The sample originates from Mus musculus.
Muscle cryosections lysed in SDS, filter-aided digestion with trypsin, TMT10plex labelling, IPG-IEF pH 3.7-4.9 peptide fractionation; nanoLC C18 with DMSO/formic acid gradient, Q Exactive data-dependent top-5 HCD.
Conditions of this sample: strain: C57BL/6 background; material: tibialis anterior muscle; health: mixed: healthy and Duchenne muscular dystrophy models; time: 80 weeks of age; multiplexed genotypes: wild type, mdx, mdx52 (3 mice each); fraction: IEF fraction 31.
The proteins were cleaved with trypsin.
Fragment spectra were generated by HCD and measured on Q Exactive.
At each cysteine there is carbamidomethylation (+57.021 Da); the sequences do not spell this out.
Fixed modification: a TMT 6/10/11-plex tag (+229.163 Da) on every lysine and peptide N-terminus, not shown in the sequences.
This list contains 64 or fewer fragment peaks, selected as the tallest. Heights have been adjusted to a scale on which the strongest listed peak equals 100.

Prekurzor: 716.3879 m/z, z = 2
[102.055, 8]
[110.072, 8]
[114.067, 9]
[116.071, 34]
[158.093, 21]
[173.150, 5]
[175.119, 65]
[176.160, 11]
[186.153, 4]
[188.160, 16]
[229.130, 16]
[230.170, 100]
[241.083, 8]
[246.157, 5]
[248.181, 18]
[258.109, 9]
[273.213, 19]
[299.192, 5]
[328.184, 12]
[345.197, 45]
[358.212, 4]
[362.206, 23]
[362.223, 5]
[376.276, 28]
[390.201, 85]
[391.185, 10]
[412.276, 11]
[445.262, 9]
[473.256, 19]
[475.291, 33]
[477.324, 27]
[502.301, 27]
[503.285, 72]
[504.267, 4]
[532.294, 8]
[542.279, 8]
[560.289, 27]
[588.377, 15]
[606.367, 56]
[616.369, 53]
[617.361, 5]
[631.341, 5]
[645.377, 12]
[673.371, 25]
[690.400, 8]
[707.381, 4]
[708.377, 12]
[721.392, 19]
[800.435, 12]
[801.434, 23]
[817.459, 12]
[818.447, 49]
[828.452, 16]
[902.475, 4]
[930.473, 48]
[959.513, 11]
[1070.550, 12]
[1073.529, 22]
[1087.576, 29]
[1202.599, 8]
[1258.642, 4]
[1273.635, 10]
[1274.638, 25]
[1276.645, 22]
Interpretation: DQSLQEE[Methyl]LAR - probable, 90%
Precursor mass error: +3.1 ppm
Matched intensity: 42%
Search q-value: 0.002
Neutral mass: 1430.761 Da
Order not fixed by the main ion series: none
What each peak is:
* 102.055 = imm(E)
* 158.093 = y1-NH3
* 175.119 = y1
* 229.130 = y2-NH3
* 230.170 = whole tag
* 246.157 = y2
* 328.184 = internal-E[Methyl]LA
* 345.197 = b1
* 445.262 = a2
* 473.256 = b2
* 502.301 = y4
* 532.294 = a3
* 542.279 = b3-H2O
* 560.289 = b3
* 631.341 = y5
* 645.377 = a4
* 673.371 = b4
* 707.381 = prec-H2O++
* 801.434 = b5
* 902.475 = a6
* 930.473 = b6
* 959.513 = y8
* 1070.550 = y9-NH3
* 1073.529 = b7
* 1087.576 = y9